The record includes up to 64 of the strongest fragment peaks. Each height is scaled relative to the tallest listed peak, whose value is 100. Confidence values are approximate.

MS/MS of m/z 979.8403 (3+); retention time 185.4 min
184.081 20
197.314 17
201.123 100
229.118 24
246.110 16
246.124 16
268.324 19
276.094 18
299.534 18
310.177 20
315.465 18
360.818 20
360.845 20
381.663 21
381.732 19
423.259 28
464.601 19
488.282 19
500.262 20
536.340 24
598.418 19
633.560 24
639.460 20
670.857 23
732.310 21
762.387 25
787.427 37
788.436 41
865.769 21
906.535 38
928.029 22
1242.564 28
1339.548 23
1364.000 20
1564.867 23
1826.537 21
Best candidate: DLNM(+15.99)DSLVYGHLGYPVLQAADILLYK - about even, 60%
Precursor neutral mass: 2936.499 Da
Ions assigned: 310.177 -> y2 | 423.259 -> y3 | 536.340 -> y4 | 906.535 -> y8 | 229.118 -> b2 | 201.123 -> a2

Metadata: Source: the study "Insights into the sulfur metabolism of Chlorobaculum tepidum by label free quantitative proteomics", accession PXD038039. Source species: Chlorobaculum tepidum TLS. Enzyme used for proteolysis: trypsin. Fragmented by HCD.